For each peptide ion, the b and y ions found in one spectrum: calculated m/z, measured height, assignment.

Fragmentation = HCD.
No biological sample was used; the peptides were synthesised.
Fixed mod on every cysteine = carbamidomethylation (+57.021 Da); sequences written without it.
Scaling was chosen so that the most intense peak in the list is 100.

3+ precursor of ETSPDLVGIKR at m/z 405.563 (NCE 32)
175.119	16	y1
231.098	3	b2
237.163	7	y4^2
286.698	11	y5^2
303.214	12	y2
343.240	13	y6^2
400.753	30	y7^2
416.298	7	y3
449.279	69	y8^2
473.319	100	y4
492.795	15	y9^2
572.388	61	y5
685.472	36	y6
800.499	47	y7
897.552	6	y8

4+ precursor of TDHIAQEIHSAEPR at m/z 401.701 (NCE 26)
175.119	7	y1
217.082	1	b2
269.635	6	b5^2
272.172	100	y2
333.664	3	b6^2
348.675	42	y6^2
349.174	12	b9^3
354.141	35	b3
379.860	2	y10^3
401.214	16	y3
405.217	22	y7^2
463.241	12	y12^3
467.225	17	b4
469.738	27	y8^2
472.251	17	y4
501.583	56	y13^3
523.257	1	b9^2
533.767	14	y9^2
538.262	16	b5
559.283	62	y5
569.286	24	y10^2
602.291	2	b11^2
625.828	19	y11^2
666.321	5	b6
696.342	25	y6
795.363	4	b7
809.426	6	y7
938.469	2	y8

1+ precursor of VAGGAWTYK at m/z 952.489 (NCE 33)
147.113	27	y1
171.113	6	b2
285.156	20	b4
310.176	52	y2
356.193	52	b5
411.224	100	y3
542.272	32	b6
597.303	66	y4
643.320	28	b7
668.340	18	y5
725.362	15	y6
782.383	44	y7
853.420	20	y8

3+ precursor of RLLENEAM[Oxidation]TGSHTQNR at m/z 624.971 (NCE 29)
175.119	25	y1
328.167	75	y5^2
378.206	50	b6^2
417.220	25	y3
450.718	50	y8^2
512.319	25	b4
518.268	100	y4
524.235	50	y9^2
559.754	25	y10^2
626.362	50	b5
655.327	50	y5
742.359	50	y6
755.405	100	b6
799.381	75	y7
826.442	100	b7
900.428	75	y8
1047.464	25	y9